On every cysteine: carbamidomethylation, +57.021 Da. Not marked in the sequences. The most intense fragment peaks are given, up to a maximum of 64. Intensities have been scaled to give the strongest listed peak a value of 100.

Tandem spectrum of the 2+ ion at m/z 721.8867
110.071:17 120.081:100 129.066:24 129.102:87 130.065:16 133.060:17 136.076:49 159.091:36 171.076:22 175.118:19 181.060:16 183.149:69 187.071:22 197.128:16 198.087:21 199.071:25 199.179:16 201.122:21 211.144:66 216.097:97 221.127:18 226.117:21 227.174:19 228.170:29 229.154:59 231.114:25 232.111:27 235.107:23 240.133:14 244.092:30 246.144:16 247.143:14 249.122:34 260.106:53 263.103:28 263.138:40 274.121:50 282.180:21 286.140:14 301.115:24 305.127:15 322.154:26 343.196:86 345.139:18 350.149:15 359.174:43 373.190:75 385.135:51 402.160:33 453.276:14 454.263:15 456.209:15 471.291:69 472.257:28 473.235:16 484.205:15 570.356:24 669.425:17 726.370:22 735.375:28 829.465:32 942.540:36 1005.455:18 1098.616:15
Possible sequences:
- TNEGVLCVVKPLN: 99%
Mods: only the fixed ones; Calculated monoisotopic mass: 1441.7599 Da; Precursor error: -0.7 ppm; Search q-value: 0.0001; Precursor neutral mass: 1441.759 Da; Residues the ladder does not order: T1-N2
Ion assignments:
110.071 17 unknown
120.081 100 unknown
129.066 24 unknown
129.102 87 unknown
130.065 16 unknown
133.060 17 y1
136.076 49 unknown
159.091 36 unknown
171.076 22 unknown
175.118 19 unknown
181.060 16 unknown
183.149 69 unknown
187.071 22 unknown
197.128 16 unknown
198.087 21 b2-H2O
199.071 25 b2-NH3
199.179 16 unknown
201.122 21 unknown
211.144 66 unknown
216.097 97 b2
221.127 18 unknown
226.117 21 unknown
227.174 19 unknown
228.170 29 unknown
229.154 59 unknown
231.114 25 unknown
232.111 27 unknown
235.107 23 unknown
240.133 14 unknown
244.092 30 unknown
246.144 16 y2
247.143 14 unknown
249.122 34 unknown
260.106 53 unknown
263.103 28 unknown
263.138 40 unknown
274.121 50 unknown
282.180 21 unknown
286.140 14 internal-EGV
301.115 24 internal-NEG
305.127 15 unknown
322.154 26 unknown
343.196 86 y3
345.139 18 b3
350.149 15 unknown
359.174 43 internal-CVV
373.190 75 internal-VLC
385.135 51 b4-NH3
402.160 33 b4
453.276 14 unknown
454.263 15 y4-NH3
456.209 15 unknown
471.291 69 y4
472.257 28 internal-VLCV
473.235 16 unknown
484.205 15 b5-NH3
570.356 24 y5
669.425 17 y6
726.370 22 unknown
735.375 28 unknown
829.465 32 y7
942.540 36 y8
1005.455 18 unknown
1098.616 15 unknown

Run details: The biological source of the sample is Homo sapiens. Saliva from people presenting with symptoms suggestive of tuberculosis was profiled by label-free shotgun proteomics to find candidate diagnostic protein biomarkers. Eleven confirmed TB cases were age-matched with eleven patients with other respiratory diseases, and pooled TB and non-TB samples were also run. Recorded for this sample: material: saliva. Protease for the digest: trypsin. Fragmentation: HCD; instrument: Q Exactive.